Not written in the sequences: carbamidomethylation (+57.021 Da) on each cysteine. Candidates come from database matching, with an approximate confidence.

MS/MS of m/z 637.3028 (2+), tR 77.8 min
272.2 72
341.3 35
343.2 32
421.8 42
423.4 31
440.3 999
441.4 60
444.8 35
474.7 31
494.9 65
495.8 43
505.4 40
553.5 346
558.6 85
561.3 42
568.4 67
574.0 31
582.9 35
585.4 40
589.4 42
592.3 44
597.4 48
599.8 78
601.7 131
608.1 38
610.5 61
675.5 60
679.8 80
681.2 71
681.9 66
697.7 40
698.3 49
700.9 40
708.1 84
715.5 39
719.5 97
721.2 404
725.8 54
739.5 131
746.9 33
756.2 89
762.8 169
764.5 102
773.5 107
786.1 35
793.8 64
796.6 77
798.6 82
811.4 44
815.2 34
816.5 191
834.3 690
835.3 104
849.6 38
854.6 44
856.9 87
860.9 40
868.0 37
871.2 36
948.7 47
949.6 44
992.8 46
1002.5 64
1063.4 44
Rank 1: (+27.99)-CTSTGWIPAPR
Confidence in the match: favoured
Precursor neutral mass: 1272.591 Da
Peaks accounted for:
y3 343.2
y4 440.3
y5 553.5
y6 739.5
y7 796.6
b6 721.2
b7 834.3
b9 1002.5
b7-H2O 816.5
y4 M+1 441.4
b7 M+1 835.3

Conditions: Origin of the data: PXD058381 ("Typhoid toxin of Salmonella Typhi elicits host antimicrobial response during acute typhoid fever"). The sample originates from Homo sapiens. Sample details: material: blood plasma, immunodepleted of 14 abundant proteins. Enzyme: trypsin. The peptide ions were fragmented by CID; the mass spectrometer was LTQ Orbitrap Elite. Fragment tolerance: 0.5 m/z.